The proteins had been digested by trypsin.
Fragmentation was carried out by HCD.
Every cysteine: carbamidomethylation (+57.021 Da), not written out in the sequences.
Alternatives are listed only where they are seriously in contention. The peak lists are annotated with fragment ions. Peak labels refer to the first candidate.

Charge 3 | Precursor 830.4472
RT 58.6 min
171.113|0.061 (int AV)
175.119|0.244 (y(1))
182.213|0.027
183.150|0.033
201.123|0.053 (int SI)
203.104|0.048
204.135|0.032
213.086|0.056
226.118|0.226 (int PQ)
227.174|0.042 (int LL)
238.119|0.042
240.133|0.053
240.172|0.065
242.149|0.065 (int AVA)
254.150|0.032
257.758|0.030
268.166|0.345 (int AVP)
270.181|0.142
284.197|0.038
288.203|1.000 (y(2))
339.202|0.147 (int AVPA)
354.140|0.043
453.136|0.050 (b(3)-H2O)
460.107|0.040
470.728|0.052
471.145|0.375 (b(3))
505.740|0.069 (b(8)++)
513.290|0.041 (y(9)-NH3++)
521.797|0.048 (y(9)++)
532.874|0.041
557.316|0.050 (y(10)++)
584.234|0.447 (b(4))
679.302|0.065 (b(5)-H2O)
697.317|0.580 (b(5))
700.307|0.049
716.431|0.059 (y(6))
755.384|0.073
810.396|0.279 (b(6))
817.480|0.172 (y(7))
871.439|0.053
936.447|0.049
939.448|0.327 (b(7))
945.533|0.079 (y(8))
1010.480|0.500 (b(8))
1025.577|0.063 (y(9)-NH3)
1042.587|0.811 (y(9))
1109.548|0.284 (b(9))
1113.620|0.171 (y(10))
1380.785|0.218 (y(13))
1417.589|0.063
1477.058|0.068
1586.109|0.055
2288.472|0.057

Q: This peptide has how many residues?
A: 22 residues in total.

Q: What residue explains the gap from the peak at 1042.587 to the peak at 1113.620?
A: The gap amounts to 71.033; the matching residue is alanine (A) at residue mass 71.037.

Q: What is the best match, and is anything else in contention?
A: [+42.0106]-CMHLLLEAVPAVAPQTSILDLR
ID confidence: 99%
Alternative assignments: none

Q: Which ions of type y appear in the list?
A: y1, y2, y6, y7, y8, y9, y10 and y13.

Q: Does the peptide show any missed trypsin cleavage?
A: None present.